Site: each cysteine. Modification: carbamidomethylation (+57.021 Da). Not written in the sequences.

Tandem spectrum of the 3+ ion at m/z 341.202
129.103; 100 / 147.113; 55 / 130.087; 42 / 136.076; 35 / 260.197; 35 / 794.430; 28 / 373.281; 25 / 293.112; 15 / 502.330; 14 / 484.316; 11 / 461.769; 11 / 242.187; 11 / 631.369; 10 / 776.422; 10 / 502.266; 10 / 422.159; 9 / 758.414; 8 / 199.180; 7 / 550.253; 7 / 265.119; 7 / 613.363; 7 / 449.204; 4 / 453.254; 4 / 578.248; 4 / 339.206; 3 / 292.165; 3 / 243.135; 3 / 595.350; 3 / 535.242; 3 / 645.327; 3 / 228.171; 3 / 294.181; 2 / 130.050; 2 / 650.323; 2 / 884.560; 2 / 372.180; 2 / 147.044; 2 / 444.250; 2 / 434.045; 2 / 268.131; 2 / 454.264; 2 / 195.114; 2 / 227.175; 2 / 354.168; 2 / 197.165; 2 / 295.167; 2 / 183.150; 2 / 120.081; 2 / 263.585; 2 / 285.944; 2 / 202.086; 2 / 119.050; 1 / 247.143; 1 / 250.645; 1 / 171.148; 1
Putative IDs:
#1 VKYEELLK (99%)
Modifications: none | Elemental formula: C48H80N10O14 | Monoisotopic mass: 1020.5855 Da | Share of listed intensity explained: 88% | Taxon: Homo sapiens | Measured neutral mass: 1020.584 Da | Order not fixed by the main ion series: none
Marked peaks:
* 129.103 = y1-H2O
* 130.087 = y1-NH3
* 136.076 = imm(Y)
* 147.113 = y1
* 199.180 = internal-LL-CO
* 227.175 = internal-LL
* 228.171 = b2
* 242.187 = y2-H2O
* 243.135 = internal-EL
* 260.197 = y2
* 265.119 = internal-YE-CO
* 292.165 = internal-KY
* 293.112 = internal-YE
* 354.168 = internal-EEL-H2O
* 372.180 = internal-EEL
* 373.281 = y3
* 422.159 = internal-YEE
* 453.254 = y7-NH3++
* 461.769 = y7++
* 484.316 = y4-H2O
* 502.266 = b4-H2O
* 502.330 = y4
* 535.242 = internal-YEEL
* 550.253 = internal-KYEE
* 613.363 = y5-H2O
* 631.369 = y5
* 776.422 = y6-H2O
* 794.430 = y6

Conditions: The origin of the sample is Homo sapiens. The protease used was trypsin. Fragmented using HCD.